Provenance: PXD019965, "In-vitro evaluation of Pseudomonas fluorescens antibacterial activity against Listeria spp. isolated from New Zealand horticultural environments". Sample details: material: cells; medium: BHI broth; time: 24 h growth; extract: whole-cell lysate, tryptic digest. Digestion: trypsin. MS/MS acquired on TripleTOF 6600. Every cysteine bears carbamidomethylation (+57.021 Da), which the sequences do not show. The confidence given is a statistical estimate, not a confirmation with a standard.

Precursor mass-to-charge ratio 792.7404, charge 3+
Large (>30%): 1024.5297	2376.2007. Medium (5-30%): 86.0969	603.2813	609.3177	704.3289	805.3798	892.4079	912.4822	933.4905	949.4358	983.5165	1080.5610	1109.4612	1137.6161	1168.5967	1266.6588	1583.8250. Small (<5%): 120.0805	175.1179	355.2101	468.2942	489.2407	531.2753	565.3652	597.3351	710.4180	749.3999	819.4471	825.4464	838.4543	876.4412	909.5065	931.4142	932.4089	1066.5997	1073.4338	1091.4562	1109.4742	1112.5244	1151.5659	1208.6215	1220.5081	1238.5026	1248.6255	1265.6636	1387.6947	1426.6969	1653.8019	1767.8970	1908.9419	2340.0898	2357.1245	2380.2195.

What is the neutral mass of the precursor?
2375.199 Da, obtained as 3 × (m/z − 1.00728).

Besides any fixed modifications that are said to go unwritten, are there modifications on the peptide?
No modification to report.

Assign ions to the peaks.
y3 +HAK = 355.2101 | y4 +I = 468.2942 | y5 +E = 597.3351 | y6 +I = 710.4180 | y7 +D = 825.4464 | y8 +S = 912.4822 | y9 +A = 983.5165 | y11 +GQ = 1168.5967 | y17 = 1767.8970 | b5 = 609.3177 | b7 +PL = 819.4471 | b9 +GG = 933.4905 | b10 +F = 1080.5610 | b11 +Q = 1208.6215 | b12 +G = 1265.6636 | b18 = 1908.9419 | y11-NH3 = 1151.5659 | y13-NH3 = 1426.6969 | y16-NH3 = 1653.8019 | b12-NH3 = 1248.6255 | precursor = 2376.2007 | immonium L/I = 86.0969 | immonium F = 120.0805

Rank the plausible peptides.
  VMIHQPLGGFQGQASDIEIHAK [99%]